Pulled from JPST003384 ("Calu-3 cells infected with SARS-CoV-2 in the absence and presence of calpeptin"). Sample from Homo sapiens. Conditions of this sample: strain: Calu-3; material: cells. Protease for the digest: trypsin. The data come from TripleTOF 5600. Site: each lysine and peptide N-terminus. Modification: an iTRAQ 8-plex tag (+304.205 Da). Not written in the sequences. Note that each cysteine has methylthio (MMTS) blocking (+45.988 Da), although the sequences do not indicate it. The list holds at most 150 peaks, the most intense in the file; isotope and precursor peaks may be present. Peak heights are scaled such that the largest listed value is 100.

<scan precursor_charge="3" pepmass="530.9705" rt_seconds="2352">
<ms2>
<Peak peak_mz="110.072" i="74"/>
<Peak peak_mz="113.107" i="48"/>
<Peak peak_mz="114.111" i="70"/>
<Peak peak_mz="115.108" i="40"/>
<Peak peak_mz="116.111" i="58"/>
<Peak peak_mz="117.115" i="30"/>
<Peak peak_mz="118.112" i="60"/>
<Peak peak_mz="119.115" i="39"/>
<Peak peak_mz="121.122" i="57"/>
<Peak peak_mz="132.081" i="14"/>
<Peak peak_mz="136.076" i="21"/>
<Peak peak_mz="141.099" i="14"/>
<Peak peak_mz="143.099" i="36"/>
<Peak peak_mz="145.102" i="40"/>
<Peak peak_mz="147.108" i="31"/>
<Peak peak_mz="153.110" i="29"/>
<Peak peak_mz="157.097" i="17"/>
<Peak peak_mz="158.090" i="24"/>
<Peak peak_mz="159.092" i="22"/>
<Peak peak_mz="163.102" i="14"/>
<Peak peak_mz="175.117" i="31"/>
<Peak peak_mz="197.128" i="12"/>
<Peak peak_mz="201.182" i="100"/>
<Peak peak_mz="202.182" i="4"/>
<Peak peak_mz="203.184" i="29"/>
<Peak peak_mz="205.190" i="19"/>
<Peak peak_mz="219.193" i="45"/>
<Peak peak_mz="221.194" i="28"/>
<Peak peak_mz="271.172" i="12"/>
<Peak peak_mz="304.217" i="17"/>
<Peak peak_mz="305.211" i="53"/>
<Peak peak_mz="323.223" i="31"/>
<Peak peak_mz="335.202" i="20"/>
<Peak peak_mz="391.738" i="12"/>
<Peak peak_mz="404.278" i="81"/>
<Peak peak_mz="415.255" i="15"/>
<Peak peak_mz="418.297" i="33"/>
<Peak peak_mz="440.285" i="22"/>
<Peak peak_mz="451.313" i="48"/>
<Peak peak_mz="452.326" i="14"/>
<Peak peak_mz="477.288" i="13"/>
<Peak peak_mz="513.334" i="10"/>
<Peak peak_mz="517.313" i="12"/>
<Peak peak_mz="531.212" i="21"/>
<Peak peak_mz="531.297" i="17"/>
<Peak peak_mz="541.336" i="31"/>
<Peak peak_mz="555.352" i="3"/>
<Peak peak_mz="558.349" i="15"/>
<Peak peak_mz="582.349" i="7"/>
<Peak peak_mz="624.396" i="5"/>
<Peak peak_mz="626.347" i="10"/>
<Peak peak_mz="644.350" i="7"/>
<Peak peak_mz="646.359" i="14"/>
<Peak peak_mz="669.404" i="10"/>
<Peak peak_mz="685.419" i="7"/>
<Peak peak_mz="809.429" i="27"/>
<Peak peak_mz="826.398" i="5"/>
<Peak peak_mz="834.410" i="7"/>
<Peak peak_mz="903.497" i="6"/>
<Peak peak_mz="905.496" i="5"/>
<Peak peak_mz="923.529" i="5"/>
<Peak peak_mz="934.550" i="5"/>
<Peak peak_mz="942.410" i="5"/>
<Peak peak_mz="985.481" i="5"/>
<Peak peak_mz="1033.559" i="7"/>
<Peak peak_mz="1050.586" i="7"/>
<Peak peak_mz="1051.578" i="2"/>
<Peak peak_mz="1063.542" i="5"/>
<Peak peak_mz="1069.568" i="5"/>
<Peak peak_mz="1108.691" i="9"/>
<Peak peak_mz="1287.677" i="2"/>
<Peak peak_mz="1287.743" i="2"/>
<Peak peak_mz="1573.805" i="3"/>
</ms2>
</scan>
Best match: VHQLYETIQR
Est. probability: 99%
Modified residues: only the fixed ones; Monoisotopic mass: 1589.8832 Da; Mass error: +4.0 ppm; Explained intensity: 50%; Cleavages seen: 7 of 9; Source protein: Dynactin subunit 2 (DCTN2, Q13561); Species: Homo sapiens; Precursor neutral mass: 1589.890 Da; Order taken from the database: T7-Q9
Peak annotations:
404.28 → b1
110.07 → immonium H
114.11 → reporter ion
118.11 → reporter ion
116.11 → reporter ion
121.12 → reporter ion
305.21 → whole tag
113.11 → reporter ion
115.11 → reporter ion
119.12 → reporter ion
175.12 → y1
541.34 → b2
117.12 → reporter ion
809.43 → y6
158.09 → y1-NH3
136.08 → immonium Y
335.20 → b3 2+
646.36 → y5
271.17 → b2 2+
391.74 → b4 2+
517.31 → y4
669.40 → b3
513.33 → a2